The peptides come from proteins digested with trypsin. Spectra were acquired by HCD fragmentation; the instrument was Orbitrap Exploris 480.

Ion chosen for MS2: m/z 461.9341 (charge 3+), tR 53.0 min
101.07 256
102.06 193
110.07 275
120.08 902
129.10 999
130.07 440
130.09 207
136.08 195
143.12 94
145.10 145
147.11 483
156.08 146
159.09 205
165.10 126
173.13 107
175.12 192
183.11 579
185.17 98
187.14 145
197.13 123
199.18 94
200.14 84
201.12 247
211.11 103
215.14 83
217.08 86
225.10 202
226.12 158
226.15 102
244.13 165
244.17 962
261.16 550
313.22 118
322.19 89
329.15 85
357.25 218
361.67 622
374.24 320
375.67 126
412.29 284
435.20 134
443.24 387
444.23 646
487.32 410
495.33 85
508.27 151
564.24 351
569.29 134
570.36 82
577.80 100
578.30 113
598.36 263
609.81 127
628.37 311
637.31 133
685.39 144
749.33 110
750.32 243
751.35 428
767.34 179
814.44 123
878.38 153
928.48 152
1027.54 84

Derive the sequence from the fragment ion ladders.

The precursor m/z of 461.9341 at charge 3+ translates to a neutral mass of 1382.780 Da.

y series (read from the C-terminus; start 19.018, water plus a proton):
y1 147.11: +128.09 = K
y2 244.17: +97.06 = P
y3 357.25: +113.08 = L/I
y5 570.36: +213.11 = a gap, perhaps G + R, or N + V
y6 685.39: +115.03 = D
Subtracting the last y ion from MH+: 698.40 = a stretch of undetermined residues

The b series goes from the N-terminus, and its starting value is a proton (1.007):
b2 200.14: +199.13 = a gap, perhaps A + K
b3 313.22: +113.08 = L/I
b4 412.29: +99.07 = V
b6 628.37: +216.08 = a gap, perhaps D + T, or E + S
b? 814.44: +186.07 = a gap, perhaps W, or A + D, or E + G
b? 928.48: +114.04 = N
b? 1027.54: +99.06 = V
Beyond the last b ion, up to the whole peptide (MH+, less water): 338.24 = a stretch of undetermined residues

Across the two ladders, b 628.37 to the complement of y 685.39: 71.04 = A

From these steps alone: [gap 199.13]LV[gap 216.08]ADNVLPK. L is written for L/I.

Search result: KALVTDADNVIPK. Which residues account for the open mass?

- KA: calculated 199.132, observed 199.13
- TD: calculated 216.075, observed 216.08
The peptide's calculated mass is 1382.777 Da.

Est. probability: 99%
Peak identities: 147.11 (y1+), 244.17 (y2+), 357.25 (y3+), 570.36 (y5+), 685.39 (y6+), 200.14 (b2+), 313.22 (b3+), 412.29 (b4+), 628.37 (b6+), 814.44 (b8+), 928.48 (b9+), 1027.54 (b10+), 129.10 (y1-H2O+), 130.09 (y1-NH3+), 183.11 (b2-NH3+), 495.33 (b5-H2O+), 329.15 (internal DNV)